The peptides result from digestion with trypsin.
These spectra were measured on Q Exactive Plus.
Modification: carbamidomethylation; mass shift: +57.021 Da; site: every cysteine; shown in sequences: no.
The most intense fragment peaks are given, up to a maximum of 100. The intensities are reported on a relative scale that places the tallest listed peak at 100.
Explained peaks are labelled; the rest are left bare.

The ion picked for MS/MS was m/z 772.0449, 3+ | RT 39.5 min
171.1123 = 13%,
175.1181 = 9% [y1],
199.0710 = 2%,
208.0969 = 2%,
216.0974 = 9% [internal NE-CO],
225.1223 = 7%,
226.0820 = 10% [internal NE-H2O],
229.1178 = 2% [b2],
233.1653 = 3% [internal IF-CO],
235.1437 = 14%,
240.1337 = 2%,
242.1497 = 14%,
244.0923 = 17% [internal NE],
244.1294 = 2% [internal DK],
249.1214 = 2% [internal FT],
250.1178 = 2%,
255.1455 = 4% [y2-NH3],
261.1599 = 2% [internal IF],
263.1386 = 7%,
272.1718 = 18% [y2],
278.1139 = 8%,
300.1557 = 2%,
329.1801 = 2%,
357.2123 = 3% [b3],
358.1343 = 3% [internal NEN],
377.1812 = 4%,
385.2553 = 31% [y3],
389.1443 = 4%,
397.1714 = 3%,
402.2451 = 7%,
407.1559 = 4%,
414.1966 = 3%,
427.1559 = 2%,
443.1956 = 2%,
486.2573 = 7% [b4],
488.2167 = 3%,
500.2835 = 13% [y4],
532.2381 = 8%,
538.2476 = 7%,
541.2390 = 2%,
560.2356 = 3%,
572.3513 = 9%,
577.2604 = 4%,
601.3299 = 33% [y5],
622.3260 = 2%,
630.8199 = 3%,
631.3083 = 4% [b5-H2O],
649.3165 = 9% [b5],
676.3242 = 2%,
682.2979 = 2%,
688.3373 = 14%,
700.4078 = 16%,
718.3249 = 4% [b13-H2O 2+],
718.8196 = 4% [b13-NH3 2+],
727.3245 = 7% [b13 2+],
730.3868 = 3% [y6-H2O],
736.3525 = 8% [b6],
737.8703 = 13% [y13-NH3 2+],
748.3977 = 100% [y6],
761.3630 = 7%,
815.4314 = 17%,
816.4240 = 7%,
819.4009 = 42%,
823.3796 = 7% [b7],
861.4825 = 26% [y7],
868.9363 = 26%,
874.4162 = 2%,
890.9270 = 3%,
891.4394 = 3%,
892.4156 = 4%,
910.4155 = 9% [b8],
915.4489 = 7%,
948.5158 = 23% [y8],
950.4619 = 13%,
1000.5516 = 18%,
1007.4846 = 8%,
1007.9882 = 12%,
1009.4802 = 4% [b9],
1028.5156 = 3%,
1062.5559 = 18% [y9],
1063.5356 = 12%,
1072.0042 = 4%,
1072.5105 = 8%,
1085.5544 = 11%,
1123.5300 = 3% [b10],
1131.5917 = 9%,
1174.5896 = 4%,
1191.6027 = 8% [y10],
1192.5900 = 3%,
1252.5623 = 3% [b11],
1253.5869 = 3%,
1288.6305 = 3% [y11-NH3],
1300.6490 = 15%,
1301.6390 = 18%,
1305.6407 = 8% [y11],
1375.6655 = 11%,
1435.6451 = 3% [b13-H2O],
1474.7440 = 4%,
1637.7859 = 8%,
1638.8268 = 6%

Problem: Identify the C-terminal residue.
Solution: R = arginine.

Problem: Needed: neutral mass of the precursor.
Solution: It is 2313.113 Da, since (m/z − 1.00728) × 3 gives that value.

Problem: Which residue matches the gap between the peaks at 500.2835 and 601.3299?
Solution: A gap of 101.0464 fits threonine (T), residue mass 101.0477.

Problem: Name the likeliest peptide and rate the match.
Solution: {"LDKEYSSSVNENSIFTDLPR": "99%"}

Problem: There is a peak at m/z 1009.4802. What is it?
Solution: Identity of m/z 1009.4802: b9 - the first 9 residues (LDKEYSSSV), charge 1+.